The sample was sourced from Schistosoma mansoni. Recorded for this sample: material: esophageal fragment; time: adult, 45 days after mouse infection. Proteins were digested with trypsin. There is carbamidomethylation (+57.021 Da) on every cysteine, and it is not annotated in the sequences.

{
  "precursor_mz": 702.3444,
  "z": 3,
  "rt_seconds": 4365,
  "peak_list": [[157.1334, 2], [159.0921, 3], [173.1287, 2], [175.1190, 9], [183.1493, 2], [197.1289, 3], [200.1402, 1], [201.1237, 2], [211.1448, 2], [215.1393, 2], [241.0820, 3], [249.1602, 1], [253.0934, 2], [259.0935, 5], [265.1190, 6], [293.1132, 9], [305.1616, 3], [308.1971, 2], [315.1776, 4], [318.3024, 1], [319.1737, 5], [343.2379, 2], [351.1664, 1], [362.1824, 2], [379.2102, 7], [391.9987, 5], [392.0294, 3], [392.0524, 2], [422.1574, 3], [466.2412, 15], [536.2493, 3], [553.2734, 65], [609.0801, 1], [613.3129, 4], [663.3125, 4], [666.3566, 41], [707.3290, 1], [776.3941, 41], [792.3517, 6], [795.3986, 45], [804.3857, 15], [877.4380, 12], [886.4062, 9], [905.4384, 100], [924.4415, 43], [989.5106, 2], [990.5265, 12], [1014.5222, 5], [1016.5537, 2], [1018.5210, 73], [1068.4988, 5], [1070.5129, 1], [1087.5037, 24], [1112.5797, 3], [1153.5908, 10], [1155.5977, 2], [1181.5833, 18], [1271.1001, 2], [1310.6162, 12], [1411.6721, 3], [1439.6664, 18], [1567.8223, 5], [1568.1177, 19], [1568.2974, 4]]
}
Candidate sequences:
* ILRDYDELYEEISSGFR	99%
Precursor error: +0.0 ppm | Matched intensity: 81% | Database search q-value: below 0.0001 | Source protein: H(+)-transporting two-sector ATPase (A0A3Q0KP48)
Fragment matches: 173.1287 internal-IS-CO, 175.1190 y1+, 201.1237 internal-IS, 241.0820 internal-EE-H2O, 259.0935 internal-EE, 265.1190 internal-YE-CO, 293.1132 internal-YE, 305.1616 y2-NH3+, 362.1824 y3-NH3+, 379.2102 y3+, 422.1574 internal-YEE, 466.2412 y4+, 536.2493 y5-NH3+, 553.2734 y5+, 666.3566 y6+, 776.3941 b6+, 795.3986 y7+, 877.4380 a7+, 905.4384 b7+, 924.4415 y8+, 990.5265 a8+, 1018.5210 b8+, 1087.5037 y9+, 1153.5908 a9+, 1181.5833 b9+, 1310.6162 b10+, 1411.6721 a11+, 1439.6664 b11+